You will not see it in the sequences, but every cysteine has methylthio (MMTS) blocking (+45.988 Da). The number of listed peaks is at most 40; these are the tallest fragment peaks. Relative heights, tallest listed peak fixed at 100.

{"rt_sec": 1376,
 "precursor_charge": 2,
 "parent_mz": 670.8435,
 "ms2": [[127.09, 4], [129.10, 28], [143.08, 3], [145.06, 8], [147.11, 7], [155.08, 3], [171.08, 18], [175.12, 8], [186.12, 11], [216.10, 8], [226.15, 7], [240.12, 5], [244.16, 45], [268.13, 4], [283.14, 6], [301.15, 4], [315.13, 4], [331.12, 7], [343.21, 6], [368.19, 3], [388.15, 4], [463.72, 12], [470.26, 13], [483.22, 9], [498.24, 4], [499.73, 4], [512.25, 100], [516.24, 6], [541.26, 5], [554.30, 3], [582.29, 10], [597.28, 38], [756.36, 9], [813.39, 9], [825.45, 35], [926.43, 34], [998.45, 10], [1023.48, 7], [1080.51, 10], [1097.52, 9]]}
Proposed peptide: SGADGKPAAQDVPK, 99%
Elemental formula: C56H93N17O21 | Theoretical neutral mass: 1339.6732 Da | Bond coverage: 8 of 13 | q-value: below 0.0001 | Protein: High molecular mass nuclear antigen (O57580) | Taxon: Gallus gallus | Observed mass: 1339.672 Da | Order not fixed by the main ion series: S1-G2, P7-D11
Marked peaks:
| m/z | ion |
|---|---|
| 147.11 | y1 |
| 825.45 | y8 |
| 145.06 | b2 |
| 216.10 | b3 |
| 331.12 | b4 |
| 388.15 | b5 |
| 516.24 | b6 |
| 998.45 | b11 |
| 499.73 | b11++ |
| 1097.52 | b12 |
| 129.10 | y1-H2O |
| 554.30 | y11-H2O++ |
| 498.24 | b6-H2O |
| 368.19 | int. PAAQ |
| 483.22 | int. PAAQD |
| 582.29 | int. PAAQDV |

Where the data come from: The sample is from Gallus gallus. Sample conditions: strain: specific-pathogen-free White Leghorn; material: spleen; time: 4 days post-infection. Proteins were digested with trypsin. The spectra were recorded on Q Exactive.